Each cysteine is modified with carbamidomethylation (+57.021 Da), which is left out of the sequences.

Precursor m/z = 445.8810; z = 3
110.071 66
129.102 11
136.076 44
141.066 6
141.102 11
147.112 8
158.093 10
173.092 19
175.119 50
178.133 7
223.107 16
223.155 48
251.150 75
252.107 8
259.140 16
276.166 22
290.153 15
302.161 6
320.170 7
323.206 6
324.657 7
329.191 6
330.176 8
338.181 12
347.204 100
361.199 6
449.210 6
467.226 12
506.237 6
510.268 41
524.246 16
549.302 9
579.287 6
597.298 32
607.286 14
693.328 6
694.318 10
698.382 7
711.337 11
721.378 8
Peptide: HLSEGTNSYATR [0.99]
Mods: none
Elemental formula: C55H86N18O21
Error: -0.2 ppm
Matched intensity: 83%
Stretches of unproven order: H1-L2
Assigned peaks:
  347.204 y3
  251.150 b2
  110.071 imm. H
  175.119 y1
  223.155 a2
  136.076 imm. Y
  510.268 y4
  597.298 y5
  276.166 y2
  173.092 internal AT
  524.246 b5
  259.140 y2-NH3
  607.286 b6-H2O
  467.226 b4
  338.181 b3
  711.337 y6
  158.093 y1-NH3
  694.318 y6-NH3
  330.176 y3-NH3
  320.170 b3-H2O
  506.237 b5-H2O
  449.210 b4-H2O
  579.287 y5-H2O
  329.191 y3-H2O
  693.328 y6-H2O

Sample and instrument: The sample: run type: standard. Fragmentation type: HCD. The peptides are synthetic standards.